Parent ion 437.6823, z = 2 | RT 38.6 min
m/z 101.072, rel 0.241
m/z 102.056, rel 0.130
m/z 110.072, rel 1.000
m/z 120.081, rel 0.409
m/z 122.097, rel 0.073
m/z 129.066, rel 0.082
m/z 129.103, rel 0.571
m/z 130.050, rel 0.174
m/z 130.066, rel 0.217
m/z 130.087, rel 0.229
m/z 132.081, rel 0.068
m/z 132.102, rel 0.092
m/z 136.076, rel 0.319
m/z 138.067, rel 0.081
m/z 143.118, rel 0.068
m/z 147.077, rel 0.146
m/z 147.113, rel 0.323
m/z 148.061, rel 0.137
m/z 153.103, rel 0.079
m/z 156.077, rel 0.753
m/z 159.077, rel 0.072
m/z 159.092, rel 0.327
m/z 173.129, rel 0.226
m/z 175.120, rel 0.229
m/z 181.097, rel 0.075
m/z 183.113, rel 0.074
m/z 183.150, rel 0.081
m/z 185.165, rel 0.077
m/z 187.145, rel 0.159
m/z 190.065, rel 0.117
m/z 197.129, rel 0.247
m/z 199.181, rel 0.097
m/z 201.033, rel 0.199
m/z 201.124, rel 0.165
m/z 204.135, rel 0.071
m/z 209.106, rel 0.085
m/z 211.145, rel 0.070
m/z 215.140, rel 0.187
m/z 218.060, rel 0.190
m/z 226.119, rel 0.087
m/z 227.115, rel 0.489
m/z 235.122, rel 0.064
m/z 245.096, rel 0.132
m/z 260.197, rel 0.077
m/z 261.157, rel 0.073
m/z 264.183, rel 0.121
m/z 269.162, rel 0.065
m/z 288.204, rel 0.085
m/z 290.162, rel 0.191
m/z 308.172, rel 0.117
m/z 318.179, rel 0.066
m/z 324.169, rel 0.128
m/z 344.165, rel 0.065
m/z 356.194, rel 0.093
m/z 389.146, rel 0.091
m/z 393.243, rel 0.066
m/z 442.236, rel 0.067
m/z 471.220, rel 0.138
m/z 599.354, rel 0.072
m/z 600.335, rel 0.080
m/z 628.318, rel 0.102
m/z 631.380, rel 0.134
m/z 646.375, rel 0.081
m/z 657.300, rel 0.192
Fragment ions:
  156.08 y1
  269.16 y2
  356.19 y3
  471.22 y4
  657.30 y5
  218.06 b2
  138.07 y1-H2O
  190.07 a2
  389.15 int. WDS
  110.07 H immonium
  159.09 W immonium
Suggested sequence: GC[+57.0215]WDSIH - 0.98
Calculated monoisotopic mass: 873.3439 Da; Share of listed intensity explained: 28%; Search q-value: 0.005; Protein match: F-actin-capping protein subunit beta (CAPZB, P47756); Position in protein: 146-152; Cleavage: one end was not made by the enzyme

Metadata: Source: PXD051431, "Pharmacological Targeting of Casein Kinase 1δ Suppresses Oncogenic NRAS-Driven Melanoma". The sample derives from Homo sapiens. The study asks how oncogenic NRAS Q61 mutants are stabilised in melanoma and identifies CK1δ and the deubiquitinase USP46 as regulators. Tandem affinity purification coupled to mass spectrometry was used to find interactors of FLAG-S-tagged NRAS Q61R and USP46, compared with an empty vector control, in melanoma cells. Sample conditions: strain: SK-MEL-103; material: cells; treatment: bait: FLAG-S-NRAS Q61R; extract: tandem affinity purification (anti-FLAG then S-protein). Protein digestion was performed with trypsin. Instrument used: Q Exactive. Fragmentation used: HCD.